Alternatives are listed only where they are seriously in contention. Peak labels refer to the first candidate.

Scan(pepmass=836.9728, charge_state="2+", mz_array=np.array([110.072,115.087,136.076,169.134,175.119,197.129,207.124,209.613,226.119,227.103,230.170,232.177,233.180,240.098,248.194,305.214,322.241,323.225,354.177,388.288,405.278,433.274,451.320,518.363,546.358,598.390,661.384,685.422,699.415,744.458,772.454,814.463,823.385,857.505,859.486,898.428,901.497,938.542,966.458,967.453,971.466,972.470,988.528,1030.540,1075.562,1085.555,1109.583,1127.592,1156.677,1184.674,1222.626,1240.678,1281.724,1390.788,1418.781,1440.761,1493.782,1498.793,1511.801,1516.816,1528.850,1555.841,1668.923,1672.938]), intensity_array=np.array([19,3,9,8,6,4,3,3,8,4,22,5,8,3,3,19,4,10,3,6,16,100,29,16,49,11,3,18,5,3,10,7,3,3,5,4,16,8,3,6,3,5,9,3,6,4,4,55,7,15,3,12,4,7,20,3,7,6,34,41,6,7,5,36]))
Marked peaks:
* 451.320 = y1 +K(tmtpro)
* 598.390 = y2 +F
* 685.422 = y3 +S
* 814.463 = y4 +E
* 901.497 = y5 +S
* 1030.540 = y6 +E
* 1127.592 = y7 +P
* 1240.678 = y8 +L
* 433.274 = b1 +(tmtpro)-Q
* 546.358 = b2 +L
* 772.454 = b4 +PE
* 859.486 = b5 +S
* 988.528 = b6 +E
* 1075.562 = b7 +S
* 1222.626 = b8 +F
* 1109.583 = y7-H2O
* 405.278 = a1
* 518.363 = a2
* 744.458 = a4
* 1672.938 = precursor
* 227.103 = int. PE
* 305.214 = intact tag
First choice: (tmtpro)-QLPESESFK(tmtpro) (prob. 99%)
Molecular formula: C63[13C]14H123N13[15N]4O23 | Mass error: -1.1 ppm | Explained intensity: 56% | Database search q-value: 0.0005

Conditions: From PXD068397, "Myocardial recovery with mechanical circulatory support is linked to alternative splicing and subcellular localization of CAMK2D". Organism: Homo sapiens. Enzyme: trypsin. Instrument | Q Exactive HF-X. Fragments with a clear isotope pattern were recalculated as singly charged ions.